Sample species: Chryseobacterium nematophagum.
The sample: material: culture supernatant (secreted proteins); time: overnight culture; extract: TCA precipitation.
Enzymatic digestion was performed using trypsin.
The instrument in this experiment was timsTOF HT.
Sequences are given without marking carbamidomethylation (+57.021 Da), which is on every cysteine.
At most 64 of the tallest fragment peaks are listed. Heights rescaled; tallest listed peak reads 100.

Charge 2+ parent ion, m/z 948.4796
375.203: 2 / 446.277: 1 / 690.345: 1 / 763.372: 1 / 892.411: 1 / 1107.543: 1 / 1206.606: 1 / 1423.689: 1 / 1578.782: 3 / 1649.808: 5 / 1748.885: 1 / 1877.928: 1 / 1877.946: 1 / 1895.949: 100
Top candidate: FVAGVTDVSKEMGGIQ(deam)EK
Confidence: 0.80
Observed mass: 1894.945 Da
Peaks accounted for:
375.203: 2 b4 / 446.277: 1 ? / 690.345: 1 b7 / 763.372: 1 y7 / 892.411: 1 y8 / 1107.543: 1 y10 / 1206.606: 1 y11 / 1423.689: 1 ? / 1578.782: 3 y15 / 1649.808: 5 y16 / 1748.885: 1 y17 / 1877.928: 1 ? / 1877.946: 1 ? / 1895.949: 100 precursor